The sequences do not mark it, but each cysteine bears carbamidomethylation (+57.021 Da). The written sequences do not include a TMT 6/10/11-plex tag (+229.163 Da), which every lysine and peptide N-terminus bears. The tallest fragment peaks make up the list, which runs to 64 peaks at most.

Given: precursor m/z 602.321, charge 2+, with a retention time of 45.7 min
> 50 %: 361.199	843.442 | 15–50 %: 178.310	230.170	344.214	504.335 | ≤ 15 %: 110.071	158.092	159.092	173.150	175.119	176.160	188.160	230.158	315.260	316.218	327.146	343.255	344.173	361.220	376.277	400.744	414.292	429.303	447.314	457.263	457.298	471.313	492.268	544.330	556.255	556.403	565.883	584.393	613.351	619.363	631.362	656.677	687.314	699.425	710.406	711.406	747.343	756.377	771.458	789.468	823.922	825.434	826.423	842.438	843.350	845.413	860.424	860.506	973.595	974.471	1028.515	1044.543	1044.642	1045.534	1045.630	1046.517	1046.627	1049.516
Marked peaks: 175.119: y(1) +R; 361.199: y(2) +W; 747.343: y(6); 860.424: y(7) +I; 344.214: b(1) +N; 457.298: b(2) +I; 544.330: b(3) +S; 631.362: b(4) +S; 843.442: b(6) +PD; 158.092: y(1)-17; 344.173: y(2)-17; 556.255: y(4)-17; 613.351: b(4)-18; 710.406: b(5)-18; 825.434: b(6)-18; 826.423: b(6)-17; 316.218: a(1); 429.303: a(2); 159.092: immonium W; 230.170: tag ion
Interpretation: NISSPDWR
Estimated confidence: confident
Molecular formula: C50[13C]4H83N14[15N]O16; Calculated mass: 1202.6247 Da; Backbone bonds with an ion: 6 of 7; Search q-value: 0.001; Precursor neutral mass: 1202.627 Da; Residues the ladder does not order: P5-D6

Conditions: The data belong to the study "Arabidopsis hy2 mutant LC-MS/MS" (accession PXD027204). Species of origin: Arabidopsis thaliana. The sample: strain: Col-4; material: seedlings; genotype: wild type; medium: half-strength Murashige and Skoog, 1% sucrose, agar; fraction: 5. Enzyme used for proteolysis: trypsin. Fragmentation was carried out by HCD, with Orbitrap Fusion Lumos as the instrument.